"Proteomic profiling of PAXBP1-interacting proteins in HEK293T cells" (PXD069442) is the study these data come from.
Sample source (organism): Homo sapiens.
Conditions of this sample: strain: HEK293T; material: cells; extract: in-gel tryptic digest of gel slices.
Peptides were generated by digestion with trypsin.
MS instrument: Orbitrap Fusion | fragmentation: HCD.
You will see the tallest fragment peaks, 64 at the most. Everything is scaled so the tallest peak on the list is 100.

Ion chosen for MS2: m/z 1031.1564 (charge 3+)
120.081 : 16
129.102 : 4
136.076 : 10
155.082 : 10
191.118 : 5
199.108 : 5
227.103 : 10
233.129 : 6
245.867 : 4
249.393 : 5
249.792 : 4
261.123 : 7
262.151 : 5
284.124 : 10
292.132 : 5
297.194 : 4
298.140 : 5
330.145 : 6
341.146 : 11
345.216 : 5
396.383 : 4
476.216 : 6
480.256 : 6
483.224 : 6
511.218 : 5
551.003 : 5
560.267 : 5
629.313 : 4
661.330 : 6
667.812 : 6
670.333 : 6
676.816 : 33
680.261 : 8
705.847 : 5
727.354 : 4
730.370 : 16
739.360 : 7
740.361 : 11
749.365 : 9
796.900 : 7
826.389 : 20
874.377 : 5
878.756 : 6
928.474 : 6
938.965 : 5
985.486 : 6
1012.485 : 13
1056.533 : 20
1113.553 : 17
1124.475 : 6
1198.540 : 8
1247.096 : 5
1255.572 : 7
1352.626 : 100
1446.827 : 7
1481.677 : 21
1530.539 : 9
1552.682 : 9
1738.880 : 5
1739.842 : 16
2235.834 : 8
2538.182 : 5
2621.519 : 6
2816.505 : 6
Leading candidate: GITGTKGDPTGAGPEASLEPGADSVSMQAFSR (high)
Formula: C129H207N37O49S
Mass error: -2.9 ppm
Matched intensity: 67%
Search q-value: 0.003
Species: Homo sapiens
Observed mass: 3090.447 Da
Labelled peaks: 1352.626 = y13, 676.816 = y13²⁺, 1481.677 = y14, 826.389 = y7, 1056.533 = b12, 1113.553 = b13, 730.370 = b8, 1739.842 = b19, 120.081 = Imm-F, 1012.485 = y9, 740.361 = b17-H2O²⁺, 341.146 = internal-PGAD, 227.103 = internal-PE, 155.082 = internal-GP, 284.124 = internal-GPE, 749.365 = b17²⁺, 1198.540 = y11, 796.900 = b18-H2O²⁺, 1255.572 = y12, 739.360 = y6, 480.256 = y4, 928.474 = b10, 667.812 = y13-H2O²⁺, 985.486 = b11, 670.333 = b15²⁺, 262.151 = y2, 705.847 = b16²⁺, 199.108 = internal-PT, 298.140 = internal-PEA